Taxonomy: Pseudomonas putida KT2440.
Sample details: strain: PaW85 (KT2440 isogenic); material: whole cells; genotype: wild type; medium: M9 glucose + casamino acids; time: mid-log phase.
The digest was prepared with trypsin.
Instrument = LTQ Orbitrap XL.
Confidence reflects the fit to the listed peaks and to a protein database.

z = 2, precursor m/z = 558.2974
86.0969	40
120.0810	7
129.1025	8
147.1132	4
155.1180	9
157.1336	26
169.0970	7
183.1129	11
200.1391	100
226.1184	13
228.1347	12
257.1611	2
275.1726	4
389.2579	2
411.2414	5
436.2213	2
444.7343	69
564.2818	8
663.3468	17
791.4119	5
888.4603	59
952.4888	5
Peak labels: 86.10 = imm L/I; 129.10 = y(1)-H2O; 147.11 = y(1); 200.14 = a(2); 226.12 = internal-PQ; 228.13 = b(2); 436.22 = b(4)-NH3; 444.73 = y(8)++; 564.28 = y(5); 663.35 = y(6); 791.41 = y(7); 888.46 = y(8)
Peptide: NIPQVC(cam)GSLK
Conf.: almost certain, 99%
Mods: carbamidomethylation on C6
Mass error: -0.2 ppm
Cleavages seen: 5 of 9
Protein: Glutamine synthetase (glnA, Q88CY3)
Residues whose order the peaks leave open: N1-I2, C6-L9